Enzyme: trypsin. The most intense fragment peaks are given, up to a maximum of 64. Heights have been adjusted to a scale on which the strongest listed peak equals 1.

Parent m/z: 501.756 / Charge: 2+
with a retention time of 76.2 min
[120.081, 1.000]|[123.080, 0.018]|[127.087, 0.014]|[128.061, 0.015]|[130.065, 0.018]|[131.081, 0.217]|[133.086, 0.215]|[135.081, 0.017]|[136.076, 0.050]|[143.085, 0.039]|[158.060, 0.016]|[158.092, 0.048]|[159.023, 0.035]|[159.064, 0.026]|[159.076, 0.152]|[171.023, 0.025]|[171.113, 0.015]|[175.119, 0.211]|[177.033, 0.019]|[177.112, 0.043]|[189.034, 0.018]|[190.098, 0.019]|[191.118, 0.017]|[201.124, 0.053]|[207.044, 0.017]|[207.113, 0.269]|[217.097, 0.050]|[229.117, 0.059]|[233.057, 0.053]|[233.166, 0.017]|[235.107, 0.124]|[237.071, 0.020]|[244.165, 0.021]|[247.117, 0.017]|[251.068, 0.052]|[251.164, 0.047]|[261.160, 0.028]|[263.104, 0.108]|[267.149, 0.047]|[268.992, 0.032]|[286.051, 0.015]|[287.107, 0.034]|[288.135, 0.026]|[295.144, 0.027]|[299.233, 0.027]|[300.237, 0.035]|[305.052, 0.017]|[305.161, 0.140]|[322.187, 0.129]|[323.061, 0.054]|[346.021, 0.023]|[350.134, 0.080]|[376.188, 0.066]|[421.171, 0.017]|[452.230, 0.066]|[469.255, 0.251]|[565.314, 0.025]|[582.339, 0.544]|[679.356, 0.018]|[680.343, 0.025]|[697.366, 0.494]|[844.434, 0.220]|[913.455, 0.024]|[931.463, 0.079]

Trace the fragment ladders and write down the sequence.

The precursor is at m/z 501.756, its charge is 2+, and its neutral mass is 1001.497 Da.

y ladder, starting at 19.018 for water plus a proton, read from the C-terminus:
y1 175.119: +156.101 = R
y2 322.187: +147.068 = F
y3 469.255: +147.068 = F
y4 582.339: +113.084 = L/I
y5 697.366: +115.027 = D
y6 844.434: +147.068 = F
y7 931.463: +87.029 = S
Mass difference, last y ion to MH+: 71.04 = A

Take a proton (1.007) as the start and read the b series from the N-terminus:
b2 159.076: +158.069 = a gap consistent with A + S, or G + T
b4 421.171: +262.095 = a gap consistent with D + F, or M + M

It matches ASFDLFFR, which is 1001.497 Da by calculation. The steps do not tell L from I, so the letters chosen there are not shown by the ladders.

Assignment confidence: secure, 99%
Interpreted peaks: {"immonium F": 120.081, "a2": 131.081, "y1-NH3": 158.092, "b2": 159.076, "y1": 175.119, "internal DL-CO": 201.124, "internal SF-CO": 207.113, "internal SF-H2O": 217.097, "internal DL": 229.117, "internal LF-CO": 233.166, "internal SF": 235.107, "internal LF": 261.160, "internal FD": 263.104, "internal FF-CO": 267.149, "b3-H2O": 288.135, "internal FF": 295.144, "y2-NH3": 305.161, "y2": 322.187, "internal SFD": 350.134, "internal FDL": 376.188, "b4": 421.171, "y3-NH3": 452.230, "y3": 469.255, "y4-NH3": 565.314, "y4": 582.339, "y5-H2O": 679.356, "y5-NH3": 680.343, "y5": 697.366, "y6": 844.434, "y7-H2O": 913.455, "y7": 931.463}